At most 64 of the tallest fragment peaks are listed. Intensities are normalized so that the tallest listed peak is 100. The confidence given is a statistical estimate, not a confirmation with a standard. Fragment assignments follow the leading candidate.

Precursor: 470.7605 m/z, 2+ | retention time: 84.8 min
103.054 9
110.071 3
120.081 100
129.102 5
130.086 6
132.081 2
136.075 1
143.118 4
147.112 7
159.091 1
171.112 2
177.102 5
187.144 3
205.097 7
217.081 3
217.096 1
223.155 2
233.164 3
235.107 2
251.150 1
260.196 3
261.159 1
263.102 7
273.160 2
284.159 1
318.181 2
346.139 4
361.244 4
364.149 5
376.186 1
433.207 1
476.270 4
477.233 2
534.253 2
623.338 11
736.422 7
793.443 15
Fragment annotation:
120.081 → imm F
793.443 → y7
623.338 → y5
736.422 → y6
205.097 → b2
147.112 → y1
263.102 → internal FD
130.086 → y1-NH3
177.102 → a2
364.149 → internal FDT
129.102 → y1-H2O
143.118 → internal GL-CO
346.139 → internal FDT-H2O
361.244 → y3
476.270 → y4
260.196 → y2
233.164 → internal LF-CO
217.081 → internal DT
318.181 → b3
171.112 → internal GL
235.107 → internal FD-CO
477.233 → internal LFDT
376.186 → internal LFD
261.159 → internal LF
433.207 → internal GLFD
Candidates, best first:
1) FGLFDTIK - near certain, 99%
PTMs: none | Chemical formula: C46H69N9O12 | Theoretical neutral mass: 939.5066 Da | Error: -0.1 ppm | Bonds covered: 7 of 7 | Source protein: ADP/ATP translocase (Bm5459, A0A0I9N461) | Organism: Brugia malayi | Termini: one end was not made by the enzyme | Order not shown by the fragments: none

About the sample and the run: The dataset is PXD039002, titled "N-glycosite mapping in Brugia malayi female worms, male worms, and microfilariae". Species sampled: Brugia malayi. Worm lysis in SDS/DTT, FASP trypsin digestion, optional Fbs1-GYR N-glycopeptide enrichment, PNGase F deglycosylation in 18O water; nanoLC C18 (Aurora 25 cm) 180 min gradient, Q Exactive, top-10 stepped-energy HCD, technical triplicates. Sample conditions: material: microfilariae; time: microfilariae; treatment: PNGase F deglycosylation in 18O water; extract: total tryptic peptides (no enrichment). Proteins were cut into peptides with trypsin. Fragmentation was carried out by HCD, with Q Exactive as the instrument.